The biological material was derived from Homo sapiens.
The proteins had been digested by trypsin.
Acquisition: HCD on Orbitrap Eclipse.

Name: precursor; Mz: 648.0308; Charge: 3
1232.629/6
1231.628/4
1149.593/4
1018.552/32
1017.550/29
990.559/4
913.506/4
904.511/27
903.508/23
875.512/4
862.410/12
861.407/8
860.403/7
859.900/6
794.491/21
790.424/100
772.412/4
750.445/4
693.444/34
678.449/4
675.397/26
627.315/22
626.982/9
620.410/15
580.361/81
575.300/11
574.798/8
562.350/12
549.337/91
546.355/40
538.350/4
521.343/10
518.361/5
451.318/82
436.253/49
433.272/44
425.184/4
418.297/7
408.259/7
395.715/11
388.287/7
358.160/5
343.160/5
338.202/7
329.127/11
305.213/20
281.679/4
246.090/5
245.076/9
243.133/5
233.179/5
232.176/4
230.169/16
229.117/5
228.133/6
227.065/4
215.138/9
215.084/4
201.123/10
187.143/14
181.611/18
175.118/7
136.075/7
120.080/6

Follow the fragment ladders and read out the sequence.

Given a precursor m/z of 648.0308 and a charge of 3+, the neutral mass equals 1941.071 Da.

Reading the y ions from the C-terminus, with water plus a proton (19.018) as the start:
y1 451.318: +432.300 = K(+304.21)
y2 580.361: +129.043 = E
y3 693.444: +113.083 = L/I
y4 794.491: +101.047 = T
Spacing between the final y ion and MH+: 1147.59 = residues not identified by this step

b ladder, read from the N-terminal end, beginning with a proton (1.007):
b1 433.272: +432.265 = Q with the terminal +304.21
b2 546.355: +113.083 = L/I
b3 675.397: +129.042 = E
b4 790.424: +115.027 = D
b5 903.508: +113.084 = L/I
b6 1017.550: +114.042 = N

Between the cleavages of b 1017.550 and y 794.491, by the precursor mass: 131.04 = M

Matched to (tmtpro)-QIEDLNMTLEK(tmtpro), 1941.074 Da calc. Caveat: nothing in these steps tells L from I.

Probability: 99%
What each peak is:
451.318,y1 +K(tmtpro)
580.361,y2 +E
693.444,y3 +L
794.491,y4 +T
433.272,b1 +(tmtpro)-Q
546.355,b2 +I
675.397,b3 +E
790.424,b4 +D
903.508,b5 +L
1017.550,b6 +N
562.350,y2-H2O
281.679,y2-H2O^2+
772.412,b4-H2O
1231.628,b8-H2O
518.361,a2
875.512,a5
187.143,int(TL-CO)
201.123,int(DL-CO)
215.138,int(TL)
227.065,int(ED-H2O)
228.133,int(LN)
229.117,int(DL)
243.133,int(IE)
245.076,int(ED)
246.090,int(NM)
343.160,int(DLN)
358.160,int(IED)
305.213,tag ion
1018.552,b6 13C